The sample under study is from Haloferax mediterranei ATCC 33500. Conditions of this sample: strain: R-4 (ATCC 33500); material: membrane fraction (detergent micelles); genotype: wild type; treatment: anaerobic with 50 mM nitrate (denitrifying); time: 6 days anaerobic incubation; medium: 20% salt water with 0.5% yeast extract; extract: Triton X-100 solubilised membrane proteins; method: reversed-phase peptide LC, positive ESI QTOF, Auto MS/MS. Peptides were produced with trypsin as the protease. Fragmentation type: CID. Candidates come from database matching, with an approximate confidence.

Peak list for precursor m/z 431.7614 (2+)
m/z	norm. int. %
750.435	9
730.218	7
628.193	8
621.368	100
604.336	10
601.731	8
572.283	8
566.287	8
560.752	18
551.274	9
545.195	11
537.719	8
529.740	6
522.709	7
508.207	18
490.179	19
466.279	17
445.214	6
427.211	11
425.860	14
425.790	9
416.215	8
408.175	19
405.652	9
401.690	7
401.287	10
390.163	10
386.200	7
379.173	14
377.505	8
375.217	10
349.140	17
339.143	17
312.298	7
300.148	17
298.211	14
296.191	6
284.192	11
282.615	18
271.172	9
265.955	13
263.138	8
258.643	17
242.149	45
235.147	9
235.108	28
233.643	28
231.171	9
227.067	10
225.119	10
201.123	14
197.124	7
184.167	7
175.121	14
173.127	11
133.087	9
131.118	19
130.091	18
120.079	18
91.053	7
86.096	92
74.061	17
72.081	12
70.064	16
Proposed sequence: IQYGLIR
Est. probability: 85%
Modifications: none
Theoretical neutral mass: 861.5072 Da
Intensity explained: 32%
From protein: CRISPR-associated Csh2 family protein (csh2, I3RB28)
Residues whose order the peaks leave open: Y3-G4
Marked peaks: 175.121 is y1, 401.287 is y3, 621.368 is y5, 375.217 is y6++, 242.149 is b2, 271.172 is y2-NH3, 604.336 is y5-NH3, 225.119 is b2-NH3, 445.214 is b4-NH3, 86.096 is immonium L/I